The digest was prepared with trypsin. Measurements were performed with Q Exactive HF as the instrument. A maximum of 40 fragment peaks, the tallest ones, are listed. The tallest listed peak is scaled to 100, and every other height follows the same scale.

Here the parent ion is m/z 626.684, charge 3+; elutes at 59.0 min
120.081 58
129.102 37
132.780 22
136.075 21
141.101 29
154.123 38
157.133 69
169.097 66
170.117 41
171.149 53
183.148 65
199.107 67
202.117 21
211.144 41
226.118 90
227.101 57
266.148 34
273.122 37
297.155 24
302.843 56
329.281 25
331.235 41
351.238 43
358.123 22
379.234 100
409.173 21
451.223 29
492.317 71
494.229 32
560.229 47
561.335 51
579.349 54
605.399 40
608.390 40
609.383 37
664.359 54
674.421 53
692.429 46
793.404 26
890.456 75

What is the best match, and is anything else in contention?
1. LPPAILSPQAPEFADALK	confident, 99%

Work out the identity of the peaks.
y3 (331.235), y6 (664.359), y7 (793.404), y8 (890.456), b2 (211.144), b4 (379.234), b5 (492.317), b6 (605.399), b7 (692.429), y1-H2O (129.102), b7-H2O (674.421), a2 (183.148), a4 (351.238), internal PPA (266.148), internal PQA (297.155), internal PEFAD (560.229), internal PPAILS (579.349), imm. F (120.081)

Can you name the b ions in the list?
b2, b4, b5, b6 and b7.